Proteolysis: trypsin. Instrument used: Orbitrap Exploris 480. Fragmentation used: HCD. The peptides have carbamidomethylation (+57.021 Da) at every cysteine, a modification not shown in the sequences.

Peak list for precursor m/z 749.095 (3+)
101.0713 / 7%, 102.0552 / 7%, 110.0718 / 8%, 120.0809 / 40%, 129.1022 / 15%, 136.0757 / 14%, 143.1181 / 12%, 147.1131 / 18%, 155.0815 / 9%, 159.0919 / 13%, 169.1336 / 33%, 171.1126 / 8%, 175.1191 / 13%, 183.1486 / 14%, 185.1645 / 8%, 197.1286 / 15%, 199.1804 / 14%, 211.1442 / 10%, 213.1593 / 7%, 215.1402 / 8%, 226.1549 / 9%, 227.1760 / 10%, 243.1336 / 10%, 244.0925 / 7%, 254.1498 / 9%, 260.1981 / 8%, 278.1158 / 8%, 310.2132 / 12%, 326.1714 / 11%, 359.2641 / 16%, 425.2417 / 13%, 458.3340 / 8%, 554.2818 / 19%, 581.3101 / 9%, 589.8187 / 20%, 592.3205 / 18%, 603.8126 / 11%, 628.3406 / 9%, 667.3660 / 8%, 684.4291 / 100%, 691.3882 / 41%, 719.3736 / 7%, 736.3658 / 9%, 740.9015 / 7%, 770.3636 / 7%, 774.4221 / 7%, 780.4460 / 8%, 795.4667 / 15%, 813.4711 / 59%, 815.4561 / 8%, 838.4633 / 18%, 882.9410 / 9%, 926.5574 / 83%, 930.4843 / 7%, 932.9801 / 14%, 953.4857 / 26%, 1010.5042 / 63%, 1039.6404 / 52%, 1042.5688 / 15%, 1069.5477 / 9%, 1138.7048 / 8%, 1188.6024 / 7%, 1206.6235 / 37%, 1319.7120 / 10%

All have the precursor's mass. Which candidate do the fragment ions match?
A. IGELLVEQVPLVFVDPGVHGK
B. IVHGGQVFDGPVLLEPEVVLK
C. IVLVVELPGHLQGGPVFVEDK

B, that is, IVHGGQVFDGPVLLEPEVVLK. b and y ions matched in the spectrum: 2 for A, 19 for B and 3 for C.

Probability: 0.99
Annotation: 147.11 [y1+ +K] | 260.20 [y2+ +L] | 359.26 [y3+ +V] | 458.33 [y4+ +V] | 684.43 [y6+ +PE] | 813.47 [y7+ +E] | 926.56 [y8+ +L] | 1039.64 [y9+ +L] | 1138.70 [y10+ +V] | 213.16 [b2+ +IV] | 592.32 [b6+] | 691.39 [b7+ +V] | 838.46 [b8+ +F] | 953.49 [b9+ +D] | 1010.50 [b10+ +G] | 554.28 [b11++ +P] | 1206.62 [b12+ +V] | 603.81 [b12++] | 1319.71 [b13+ +L] | 129.10 [y1-H2O+] | 795.47 [y7-H2O+] | 1188.60 [b12-H2O+] | 185.16 [a2+] | 155.08 [internal GP] | 169.13 [internal PV-CO] | 197.13 [internal PV] | 199.18 [internal LL-CO] | 215.14 [internal LE-CO] | 227.18 [internal LL] | 243.13 [internal LE] | 254.15 [internal GPV] | 310.21 [internal PVL] | 326.17 [internal PEV] | 425.24 [internal PEVV] | 101.07 [Q immonium] | 102.06 [E immonium] | 110.07 [H immonium] | 120.08 [F immonium]